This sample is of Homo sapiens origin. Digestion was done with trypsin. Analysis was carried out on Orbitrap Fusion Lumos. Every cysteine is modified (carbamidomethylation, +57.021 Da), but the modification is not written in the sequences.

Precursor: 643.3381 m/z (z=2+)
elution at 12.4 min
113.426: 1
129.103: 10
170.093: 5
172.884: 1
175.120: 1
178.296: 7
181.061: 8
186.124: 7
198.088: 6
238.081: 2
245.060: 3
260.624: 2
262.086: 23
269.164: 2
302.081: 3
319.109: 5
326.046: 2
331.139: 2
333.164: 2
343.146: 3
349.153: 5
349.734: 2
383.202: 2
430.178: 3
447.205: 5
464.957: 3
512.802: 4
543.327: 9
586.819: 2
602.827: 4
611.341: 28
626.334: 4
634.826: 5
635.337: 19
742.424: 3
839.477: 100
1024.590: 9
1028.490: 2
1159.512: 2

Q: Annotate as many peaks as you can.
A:
* 175.120 = y(1)
* 186.124 = internal GK
* 198.088 = b(2)-CH4SO
* 245.060 = b(2)-NH3
* 262.086 = b(2)
* 302.081 = b(3)-NH3
* 319.109 = b(3)
* 383.202 = b(4)-CH4SO
* 430.178 = b(4)-NH3
* 447.205 = b(4)
* 512.802 = y(10)++
* 543.327 = y(5)
* 611.341 = prec-CH4SO++
* 634.826 = prec-NH3++
* 742.424 = y(7)
* 839.477 = y(8)
* 1024.590 = y(10)

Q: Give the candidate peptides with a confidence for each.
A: NM(ox)GKPAQPALSR
Confidence: confident
Alternatives: n/a

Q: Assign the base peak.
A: At m/z 839.477: y(8), corresponding to the last 8 residues (PAQPALSR), charge 1+.